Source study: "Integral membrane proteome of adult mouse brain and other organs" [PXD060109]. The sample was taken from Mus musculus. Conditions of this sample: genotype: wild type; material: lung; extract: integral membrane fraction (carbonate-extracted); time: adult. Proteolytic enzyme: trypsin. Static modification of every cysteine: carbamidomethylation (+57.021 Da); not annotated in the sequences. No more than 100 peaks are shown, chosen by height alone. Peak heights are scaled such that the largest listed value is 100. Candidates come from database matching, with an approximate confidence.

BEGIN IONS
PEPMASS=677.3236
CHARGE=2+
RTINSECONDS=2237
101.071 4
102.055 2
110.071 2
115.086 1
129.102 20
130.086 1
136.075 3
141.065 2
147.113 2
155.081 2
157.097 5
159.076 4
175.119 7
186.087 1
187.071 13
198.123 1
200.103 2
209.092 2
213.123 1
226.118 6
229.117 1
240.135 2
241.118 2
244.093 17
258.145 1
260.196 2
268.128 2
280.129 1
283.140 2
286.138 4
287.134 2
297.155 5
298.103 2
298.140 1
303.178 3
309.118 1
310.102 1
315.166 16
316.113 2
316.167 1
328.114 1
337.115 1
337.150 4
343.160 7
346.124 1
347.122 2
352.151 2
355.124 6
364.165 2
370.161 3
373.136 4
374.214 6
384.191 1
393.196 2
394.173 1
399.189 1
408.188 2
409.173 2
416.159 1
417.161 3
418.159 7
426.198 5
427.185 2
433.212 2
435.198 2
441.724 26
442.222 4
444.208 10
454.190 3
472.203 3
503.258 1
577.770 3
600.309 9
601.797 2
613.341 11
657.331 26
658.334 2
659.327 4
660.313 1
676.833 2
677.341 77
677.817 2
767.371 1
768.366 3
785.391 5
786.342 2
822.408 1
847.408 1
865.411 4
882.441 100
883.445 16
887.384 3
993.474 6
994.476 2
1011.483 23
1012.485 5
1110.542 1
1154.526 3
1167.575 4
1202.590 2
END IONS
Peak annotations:
- 175.119: y1 +R
- 303.178: y2 +Q
- 374.214: y3 +A
- 503.258: y4 +E
- 600.309: y5 +P
- 657.331: y6 +G
- 785.391: y7 +Q
- 393.196: y7(2+)
- 882.441: y8 +P
- 441.724: y8(2+)
- 1011.483: y9 +E
- 1167.575: y11 +GV
- 187.071: b2 +GE
- 244.093: b3 +G
- 343.160: b4 +V
- 472.203: b5 +E
- 768.366: y7-NH3
- 384.191: y7-H2O(2+)
- 865.411: y8-NH3
- 433.212: y8-NH3(2+)
- 993.474: y9-H2O
- 454.190: b5-H2O
- 159.076: a2
- 315.166: a4
- 444.208: a5
- 129.102: internal-GV-CO
- 155.081: internal-GP
- 157.097: internal-GV
- 186.087: internal-QG
- 198.123: internal-PQ-CO
- 200.103: internal-AQ
- 226.118: internal-PQ
- 229.117: internal-VE
- 268.128: internal-EGV-H2O
- 280.129: internal-PEA-H2O
- 283.140: internal-PQG
- 286.138: internal-EGV
- 298.140: internal-PEA
- 426.198: internal-PEAQ
- 101.071: immonium Q
- 102.055: immonium E
- 316.167: a4 13C
- 442.222: y8(2+) 13C
- 658.334: y6 13C
- 883.445: y8 13C
- 994.476: y9-H2O 13C
- 1012.485: y9 13C
Sequence: GEGVEPQGPEAQR
Match confidence: 99%
Modifications: none; Elemental formula: C55H88N18O22; Share of listed intensity explained: 66%; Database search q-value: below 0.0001; Protein: Periaxin (Prx, O55103); Taxon: Mus musculus; Neutral mass: 1352.633 Da